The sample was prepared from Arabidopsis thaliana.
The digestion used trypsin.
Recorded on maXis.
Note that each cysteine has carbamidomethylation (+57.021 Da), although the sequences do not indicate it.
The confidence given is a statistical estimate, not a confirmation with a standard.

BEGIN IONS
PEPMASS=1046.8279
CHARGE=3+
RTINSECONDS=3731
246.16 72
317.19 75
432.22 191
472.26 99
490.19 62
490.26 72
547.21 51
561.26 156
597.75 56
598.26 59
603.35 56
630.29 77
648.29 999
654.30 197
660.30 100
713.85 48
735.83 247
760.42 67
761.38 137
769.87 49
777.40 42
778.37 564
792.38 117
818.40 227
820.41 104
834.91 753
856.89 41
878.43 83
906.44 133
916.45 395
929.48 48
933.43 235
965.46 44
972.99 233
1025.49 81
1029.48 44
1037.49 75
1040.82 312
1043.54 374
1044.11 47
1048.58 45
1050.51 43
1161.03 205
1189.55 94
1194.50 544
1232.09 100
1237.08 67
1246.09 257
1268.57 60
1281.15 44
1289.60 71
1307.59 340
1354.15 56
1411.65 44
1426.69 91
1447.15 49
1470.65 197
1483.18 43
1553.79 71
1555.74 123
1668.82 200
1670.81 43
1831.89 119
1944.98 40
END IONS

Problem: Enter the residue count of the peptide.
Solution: The peptide is 28 residues long.

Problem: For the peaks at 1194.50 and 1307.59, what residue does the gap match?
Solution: Subtraction gives 113.09, which matches the residue mass of leucine or isoleucine (L/I) (113.08).

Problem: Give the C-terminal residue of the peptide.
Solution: Arginine [R].

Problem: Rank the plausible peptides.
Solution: AFASLINSQHDLEELYLM(+15.99)NDGISEDAAR
Estimated confidence: 99%

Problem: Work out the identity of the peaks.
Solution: y6 at 648.29, b15^2 at 834.91, b14^2 at 778.37, y11 at 1194.50, b16^2 at 916.45, y12 at 1307.59, precursor-H2O^3 at 1040.82, b22^2 at 1246.09, y13^2 at 735.83, y9 at 933.43, b17^2 at 972.99, y8 at 818.40, b20^2 at 1161.03, b15 at 1668.82, y13 at 1470.65, y12^2 at 654.30, y4 at 432.22, y5 at 561.26, y7 at 761.38, b14 at 1555.74, b16 at 1831.89, y14^2 at 792.38, b5-H2O at 472.26, b21^2 at 1189.55, b13 at 1426.69, precursor-CH4SO^3 at 1025.49, y6-H2O at 630.29, y3 at 317.19, b18-H2O^2 at 1037.49, y2 at 246.16, b5 at 490.26, b23^2 at 1289.60, b22-H2O^2 at 1237.08, int. LM(+15.99)ND at 490.19, y22^2 at 1268.57, y11^2 iso1 at 598.26, b24^2 at 1354.15, y11^2 at 597.75, b6 at 603.35, b26^2 at 1447.15, b14-NH3^2 at 769.87, b13^2 at 713.85, b25^2 at 1411.65, y15^2 at 856.89, b17 at 1944.98

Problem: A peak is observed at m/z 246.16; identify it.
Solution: m/z: 246.16 | Ion: y2 | Description: the last 2 residues (AR), charge 1+

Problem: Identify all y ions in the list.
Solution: y2, y3, y4, y5, y6, y7, y8, y9, y11, y12, y13, y14, y15 and y22.

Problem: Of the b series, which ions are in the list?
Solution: b5, b6, b13, b14, b15, b16, b17, b20, b21, b22, b23, b24, b25 and b26.

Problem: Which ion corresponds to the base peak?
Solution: m/z 648.29 is due to y6, that is, the last 6 residues (SEDAAR), charge 1+.